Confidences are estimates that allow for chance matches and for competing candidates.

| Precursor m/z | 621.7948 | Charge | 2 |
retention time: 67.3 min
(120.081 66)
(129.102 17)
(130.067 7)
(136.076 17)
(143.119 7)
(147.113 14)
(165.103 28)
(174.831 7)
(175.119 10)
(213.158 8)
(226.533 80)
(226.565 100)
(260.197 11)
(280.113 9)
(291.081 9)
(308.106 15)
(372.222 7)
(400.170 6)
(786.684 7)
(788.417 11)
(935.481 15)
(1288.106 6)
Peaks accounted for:
120.081  immonium F
129.102  y1-18
308.106  b2
935.481  y8
147.113  y1
260.197  y2
788.417  y7
280.113  a2
Plausible peptides:
* FC(+57.02)FENGIDLK 90%
Modifications: carbamidomethylation on C2
Molecular formula: C56H83N13O17S
Precursor error: -0.0 ppm
Matched intensity: 35%
Neutral mass: 1241.575 Da
Residues the ladder does not order: F1-C2, E4-D8

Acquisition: The origin of the sample is Fomitopsis pinicola. For digestion, trypsin was used. Spectra were acquired on Orbitrap Exploris 480.